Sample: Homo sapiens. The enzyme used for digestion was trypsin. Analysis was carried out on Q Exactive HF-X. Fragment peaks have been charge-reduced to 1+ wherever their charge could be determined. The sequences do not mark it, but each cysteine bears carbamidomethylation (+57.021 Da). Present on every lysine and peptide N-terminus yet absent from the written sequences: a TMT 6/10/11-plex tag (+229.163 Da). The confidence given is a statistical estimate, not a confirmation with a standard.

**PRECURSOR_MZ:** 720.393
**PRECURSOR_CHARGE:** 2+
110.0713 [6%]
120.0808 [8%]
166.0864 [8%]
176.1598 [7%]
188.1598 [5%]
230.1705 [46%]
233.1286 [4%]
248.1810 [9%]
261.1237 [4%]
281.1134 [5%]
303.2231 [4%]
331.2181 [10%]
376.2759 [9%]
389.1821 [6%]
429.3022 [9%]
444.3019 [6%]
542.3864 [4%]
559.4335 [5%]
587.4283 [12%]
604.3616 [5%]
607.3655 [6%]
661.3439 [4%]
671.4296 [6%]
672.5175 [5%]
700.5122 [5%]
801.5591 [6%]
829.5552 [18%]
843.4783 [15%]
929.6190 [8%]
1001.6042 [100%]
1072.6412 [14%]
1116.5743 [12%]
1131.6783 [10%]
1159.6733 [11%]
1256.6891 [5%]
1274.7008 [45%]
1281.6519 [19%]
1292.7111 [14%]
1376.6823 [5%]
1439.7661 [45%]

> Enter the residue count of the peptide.
Length: 9 residues.

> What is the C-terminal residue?
Residue: phenylalanine (F).

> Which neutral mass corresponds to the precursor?
1438.771 Da [(m/z − 1.00728) × 2].

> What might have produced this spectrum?
1. KLEGDASDF | 0.99

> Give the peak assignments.
b5 at 1001.6042 | cleaved tag at 230.1705 | b8 at 1274.7008 | b3 at 829.5552 | b6 at 1072.6412 | b1 at 587.4283 | b7 at 1159.6733 | a7 at 1131.6783 | y1 at 166.0864 | imm(F) at 120.0808 | a3 at 801.5591 | a2 at 672.5175 | b2 at 700.5122 | a1 at 559.4335 | b8-H2O at 1256.6891 | y2 at 281.1134

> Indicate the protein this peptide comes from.
Myosin-11 (MYH11, P35749), residues 1059 to 1067.

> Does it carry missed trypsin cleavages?
No cut occurred after K1, so the count is 1.

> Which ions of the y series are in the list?
y1 and y2.